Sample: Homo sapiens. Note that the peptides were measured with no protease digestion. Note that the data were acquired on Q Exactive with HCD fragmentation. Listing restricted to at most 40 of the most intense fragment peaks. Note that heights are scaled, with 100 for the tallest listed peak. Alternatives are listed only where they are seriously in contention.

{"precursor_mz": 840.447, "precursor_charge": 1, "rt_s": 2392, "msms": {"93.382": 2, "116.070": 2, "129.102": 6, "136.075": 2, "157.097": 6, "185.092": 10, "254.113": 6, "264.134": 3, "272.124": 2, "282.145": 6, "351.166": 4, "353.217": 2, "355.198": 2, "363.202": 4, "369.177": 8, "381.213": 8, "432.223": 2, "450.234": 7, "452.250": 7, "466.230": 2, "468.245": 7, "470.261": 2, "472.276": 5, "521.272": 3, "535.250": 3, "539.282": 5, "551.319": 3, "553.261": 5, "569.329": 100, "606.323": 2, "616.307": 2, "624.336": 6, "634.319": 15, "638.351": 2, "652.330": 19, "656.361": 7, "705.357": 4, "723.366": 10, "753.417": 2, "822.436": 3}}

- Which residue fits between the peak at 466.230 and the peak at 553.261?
  The distance between the peaks is 87.031, which fits the residue mass of serine (S), 87.032.

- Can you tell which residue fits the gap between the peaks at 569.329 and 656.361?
  Observed 87.032, residue mass 87.032, matched to serine (S).

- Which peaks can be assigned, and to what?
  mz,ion
472.276,y(5)
569.329,y(6)
656.361,y(7)
753.417,y(8)
185.092,b(2)
272.124,b(3)
369.177,b(4)
466.230,b(5)
553.261,b(6)
652.330,b(7)
723.366,b(8)
551.319,y(6)-H2O
638.351,y(7)-H2O
351.166,b(4)-H2O
535.250,b(6)-H2O
634.319,b(7)-H2O
705.357,b(8)-H2O
157.097,a(2)
624.336,a(7)
822.436,parent-H2O
264.134,PSP-H2O internal
282.145,PSP internal
355.198,PSVA internal
381.213,PPSV internal
452.250,PPSVA internal

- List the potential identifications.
  SPSPPSVAV
ID confidence: firm, 99%
Alternative assignments: n/a

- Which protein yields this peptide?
  E3 ubiquitin-protein ligase COP1 (COP1, Q8NHY2), residues 34 to 42.